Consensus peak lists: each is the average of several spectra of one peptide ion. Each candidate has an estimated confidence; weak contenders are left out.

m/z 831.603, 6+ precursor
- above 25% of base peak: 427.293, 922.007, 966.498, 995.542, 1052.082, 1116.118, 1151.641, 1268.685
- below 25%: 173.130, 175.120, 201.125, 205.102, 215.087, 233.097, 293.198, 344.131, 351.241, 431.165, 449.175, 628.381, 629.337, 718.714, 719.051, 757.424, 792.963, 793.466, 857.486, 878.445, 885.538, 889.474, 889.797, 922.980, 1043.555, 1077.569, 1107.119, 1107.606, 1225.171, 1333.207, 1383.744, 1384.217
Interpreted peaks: a2 (173.130), y18^2+ (1077.569), b2 (201.125), y1 (175.120), y18^3+ M+1 (719.051), y18^3+ (718.714), y5 (629.337), y6 (757.424)
Top candidate: TVIN(deam)FDNAIIAAGSRPIQLPFIPHEDPRIWDSTDALELKEVPER
How sure: less likely
Also possible: TVINFDN(deam)AIIAAGSRPIQLPFIPHEDPRIWDSTDALELKEVPER - less likely
The site of the modification is ambiguous.

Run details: Sample source (organism): Escherichia coli. Note that fragmentation was by HCD.